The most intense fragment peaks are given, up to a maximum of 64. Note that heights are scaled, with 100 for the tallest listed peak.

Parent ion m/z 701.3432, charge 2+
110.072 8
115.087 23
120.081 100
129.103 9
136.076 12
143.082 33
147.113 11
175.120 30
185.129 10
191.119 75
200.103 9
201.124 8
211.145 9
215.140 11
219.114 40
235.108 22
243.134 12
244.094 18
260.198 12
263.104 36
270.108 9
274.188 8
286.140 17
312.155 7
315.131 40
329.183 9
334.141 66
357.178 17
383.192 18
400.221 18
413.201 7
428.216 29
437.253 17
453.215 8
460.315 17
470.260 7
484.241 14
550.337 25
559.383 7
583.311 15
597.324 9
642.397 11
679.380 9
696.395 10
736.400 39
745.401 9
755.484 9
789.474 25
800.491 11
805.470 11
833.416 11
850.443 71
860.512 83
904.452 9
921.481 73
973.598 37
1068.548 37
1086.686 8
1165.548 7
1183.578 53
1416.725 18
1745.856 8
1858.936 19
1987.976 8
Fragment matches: y1 +R (175.120), y2 +V (274.188), y3 +Y (437.253), y4 +I (550.337), y5 +E (679.380), y6 +G (736.400), y7 +N (850.443), y8 +A (921.481), y9 +F (1068.548), y10 +D (1183.578), b2 +AF (219.114), b3 +D (334.141), y7-NH3 (833.416), y8-NH3 (904.452), a2 (191.119), int. EI-CO (215.140), int. FD-CO (235.108), int. EI (243.134), int. FD (263.104), Imm-F (120.081), Imm-Y (136.076)
Peptide: AFDFANGEIYVR
Certainty: firm, 99%
Molecular formula: C65H92N16O19 | Calculated monoisotopic mass: 1400.6725 Da | Explained intensity: 53% | Cleavages seen: 10 of 11 | Source protein: Ribose-phosphate pyrophosphokinase (prs, A0ABY3Z6E0) | Species: Streptomyces rimosus | Neutral mass: 1400.672 Da

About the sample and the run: Organism: Streptomyces rimosus subsp. rimosus. Conditions of this sample: material: cells. Cleavage enzyme: trypsin. Data acquired on Q Exactive HF. Fragment m/z values are singly charged equivalents where a charge could be assigned, and as recorded otherwise.